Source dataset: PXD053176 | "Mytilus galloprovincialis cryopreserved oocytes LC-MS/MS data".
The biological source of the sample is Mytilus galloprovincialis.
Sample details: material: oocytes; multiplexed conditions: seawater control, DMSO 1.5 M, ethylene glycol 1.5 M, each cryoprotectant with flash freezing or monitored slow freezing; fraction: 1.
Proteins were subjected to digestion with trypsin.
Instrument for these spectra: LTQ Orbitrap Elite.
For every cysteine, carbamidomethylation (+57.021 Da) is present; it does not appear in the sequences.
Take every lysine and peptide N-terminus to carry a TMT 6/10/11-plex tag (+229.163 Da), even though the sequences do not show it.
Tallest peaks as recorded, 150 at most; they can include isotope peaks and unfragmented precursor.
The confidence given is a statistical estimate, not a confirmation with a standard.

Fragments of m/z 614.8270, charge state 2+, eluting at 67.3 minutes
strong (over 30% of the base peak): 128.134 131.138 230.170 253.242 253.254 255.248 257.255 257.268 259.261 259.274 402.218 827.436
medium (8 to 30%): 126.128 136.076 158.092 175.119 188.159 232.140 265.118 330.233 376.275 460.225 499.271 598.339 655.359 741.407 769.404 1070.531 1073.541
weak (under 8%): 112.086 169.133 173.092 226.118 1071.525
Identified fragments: 112.086 Imm-R-NH3 | 126.128 tag reporter | 128.134 tag reporter | 131.138 tag reporter | 158.092 y1-NH3+ | 175.119 y1+ | 230.170 cleaved tag | 232.140 y2+ | 402.218 b2+ | 499.271 b3+ | 598.339 b4+ | 655.359 b5+ | 741.407 a6+ | 769.404 b6+ | 827.436 y8+
Interpretation: GDPVGNVEGR
Confidence: firm, 99%
Also possible: none found
PTMs: only the fixed ones
Theoretical neutral mass: 1227.6411 Da
Mass error: -1.3 ppm
Backbone bonds with an ion: 7 of 9
Source protein: Translation initiation factor IF-2, mitochondrial (MGAL_10B003248, A0A8B6H6X9)
Species: Mytilus galloprovincialis
Measured neutral mass: 1227.639 Da
Stretches of unproven order: G1-D2, V7-E8